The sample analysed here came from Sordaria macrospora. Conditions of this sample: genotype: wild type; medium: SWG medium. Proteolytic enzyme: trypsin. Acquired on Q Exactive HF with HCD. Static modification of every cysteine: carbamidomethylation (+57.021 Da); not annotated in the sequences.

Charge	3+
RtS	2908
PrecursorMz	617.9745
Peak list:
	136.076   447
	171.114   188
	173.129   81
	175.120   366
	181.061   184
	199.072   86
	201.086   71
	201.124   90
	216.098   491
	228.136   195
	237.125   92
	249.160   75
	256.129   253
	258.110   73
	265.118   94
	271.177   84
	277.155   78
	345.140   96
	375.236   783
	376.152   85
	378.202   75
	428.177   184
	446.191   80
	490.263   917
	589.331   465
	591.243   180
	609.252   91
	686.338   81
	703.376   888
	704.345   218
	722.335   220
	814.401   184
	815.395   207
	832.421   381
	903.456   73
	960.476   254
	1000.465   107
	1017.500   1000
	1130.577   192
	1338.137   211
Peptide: SQETYLLGGAENVDSLR
Confidence: 99%
PTMs: none; Elemental formula: C78H126N22O30; Calculated monoisotopic mass: 1850.9010 Da; Mass error: +0.4 ppm; Backbone bonds with an ion: 14 of 16; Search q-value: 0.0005; Observed mass: 1850.902 Da; Stretches of unproven order: S1-Q2, S15-L16
Fragment matches: Y immonium (136.076); internal LG (171.114); internal SL-CO (173.129); y1+ (175.120); b2-NH3+ (199.072); internal AE (201.086); internal SL (201.124); b2+ (216.098); internal LGG (228.136); y4-NH3++ (237.125); internal YL-CO (249.160); internal QE (258.110); internal TY (265.118); y2-NH3+ (271.177); internal YL (277.155); b3+ (345.140); y3+ (375.236); internal TYL (378.202); b4-H2O+ (428.177); b4+ (446.191); y4+ (490.263); y5+ (589.331); b5-H2O+ (591.243); b5+ (609.252); y6+ (703.376); b6+ (722.335); y7-H2O+ (814.401); y7-NH3+ (815.395); y7+ (832.421); y8+ (903.456); y9+ (960.476); y10-NH3+ (1000.465); y10+ (1017.500); y11+ (1130.577)